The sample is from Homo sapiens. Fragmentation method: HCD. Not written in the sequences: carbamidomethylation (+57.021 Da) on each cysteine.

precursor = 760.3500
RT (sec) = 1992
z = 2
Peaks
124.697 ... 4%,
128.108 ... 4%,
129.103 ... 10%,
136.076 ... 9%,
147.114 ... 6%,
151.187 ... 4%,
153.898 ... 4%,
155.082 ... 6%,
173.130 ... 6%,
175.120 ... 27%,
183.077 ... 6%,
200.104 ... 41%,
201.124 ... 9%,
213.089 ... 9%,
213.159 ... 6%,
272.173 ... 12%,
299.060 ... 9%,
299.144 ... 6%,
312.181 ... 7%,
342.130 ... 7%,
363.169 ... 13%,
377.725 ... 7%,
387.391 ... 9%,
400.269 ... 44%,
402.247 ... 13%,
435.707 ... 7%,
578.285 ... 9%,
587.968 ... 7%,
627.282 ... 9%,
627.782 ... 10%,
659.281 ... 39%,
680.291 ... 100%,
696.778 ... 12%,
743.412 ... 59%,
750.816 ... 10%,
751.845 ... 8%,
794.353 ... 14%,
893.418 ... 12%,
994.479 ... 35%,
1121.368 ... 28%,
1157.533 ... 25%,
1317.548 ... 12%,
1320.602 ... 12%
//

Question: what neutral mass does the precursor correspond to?
It is 1518.685 Da, since (m/z − 1.00728) × 2 gives that value.

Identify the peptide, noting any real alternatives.
AQYYTVTDEHHR
Match confidence: strong, 90%

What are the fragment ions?
136.08 immonium Y, 175.12 y1, 183.08 b2-NH3, 200.10 b2, 312.18 y2, 363.17 b3, 578.29 y4, 627.28 b5, 751.85 parent-NH3^2+, 794.35 y6, 893.42 y7, 994.48 y8, 1157.53 y9, 1320.60 y10